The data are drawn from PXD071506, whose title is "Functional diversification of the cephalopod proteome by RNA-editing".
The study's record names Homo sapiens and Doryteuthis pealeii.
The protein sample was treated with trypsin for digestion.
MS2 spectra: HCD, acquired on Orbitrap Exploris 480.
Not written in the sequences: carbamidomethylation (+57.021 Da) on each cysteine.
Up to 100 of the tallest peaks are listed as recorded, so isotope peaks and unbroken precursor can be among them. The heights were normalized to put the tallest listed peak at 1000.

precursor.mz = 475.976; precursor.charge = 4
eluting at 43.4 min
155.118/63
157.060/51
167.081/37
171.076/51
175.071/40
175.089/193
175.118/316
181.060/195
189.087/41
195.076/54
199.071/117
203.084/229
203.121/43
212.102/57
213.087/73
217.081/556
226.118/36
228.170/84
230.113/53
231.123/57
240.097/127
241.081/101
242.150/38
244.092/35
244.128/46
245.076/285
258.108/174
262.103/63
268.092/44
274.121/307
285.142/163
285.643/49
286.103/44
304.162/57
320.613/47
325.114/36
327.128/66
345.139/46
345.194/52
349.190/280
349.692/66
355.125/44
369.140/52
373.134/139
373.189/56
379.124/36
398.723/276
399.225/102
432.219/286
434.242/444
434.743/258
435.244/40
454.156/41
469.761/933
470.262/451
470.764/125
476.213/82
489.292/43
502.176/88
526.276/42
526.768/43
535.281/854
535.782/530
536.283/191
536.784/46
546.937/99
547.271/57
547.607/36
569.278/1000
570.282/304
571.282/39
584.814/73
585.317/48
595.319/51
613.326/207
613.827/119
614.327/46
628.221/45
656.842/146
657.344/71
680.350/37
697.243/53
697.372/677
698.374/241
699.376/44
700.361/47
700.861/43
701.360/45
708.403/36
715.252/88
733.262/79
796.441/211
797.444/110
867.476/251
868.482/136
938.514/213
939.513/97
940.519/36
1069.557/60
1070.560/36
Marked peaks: 569.278: y_4, 469.761: y_8^2, 535.281: y_9^2, 697.372: y_5, 217.081: a_2, 535.782: y_9^2 M+1, 470.262: y_8^2 M+1, 434.242: y_7^2, 175.118: y_1, 274.121: int MAA, 570.282: y_4 M+1, 432.219: y_3, 245.076: b_2, 349.190: y_5^2, 398.723: y_6^2, 434.743: y_7^2 M+1, 867.476: y_7, 698.374: y_5 M+1, 203.084: int MA, 938.514: y_8, 796.441: y_6, 613.326: y_11^2, 175.089: int MA-28, 536.283: y_9^2 M+2, 258.108: int EQ, 285.142: y_4^2, 656.842: y_12^2, 373.134: b_3, 868.482: y_7 M+1, 240.097: int EQ-18, 470.764: y_8^2 M+2, 613.827: y_11^2 M+1, 797.444: y_6 M+1, 399.225: y_6^2 M+1, 939.513: y_8 M+1, 715.252: b_7-18, 502.176: b_4, 228.170: int VK, 733.262: b_7, 584.814: y_10^2, 657.344: y_12^2 M+1, 349.692: y_5^2 M+1, 1069.557: y_9, 304.162: y_2, 373.189: int VMAA, 230.113: int EQ-28, 157.060: int SS-18, 285.643: y_4^2 M+1, 585.317: y_10^2 M+1, 700.361: y_13^2, 536.784: y_9^2 M+3, 244.128: int SGV, 345.139: a_3, 614.327: y_11^2 M+2, 701.360: y_13^2 M+2, 355.125: b_3-18, 699.376: y_5 M+2, 526.768: y_9-17^2, 700.861: y_13^2 M+1, 526.276: y_9-18^2, 175.071: int SS, 435.244: y_7^2 M+2, 571.282: y_4 M+2, 242.150: int AAV, 680.350: y_5-17, 1070.560: y_9 M+1, 226.118: int SGV-18, 940.519: y_8 M+2
Sequence: DEQESSGVMAAVKHQER (near certain, 99%)
PTMs: none
Intensity explained: 87%
Backbone bonds with an ion: 15 of 16
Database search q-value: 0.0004
Order not fixed by the main ion series: D1-E2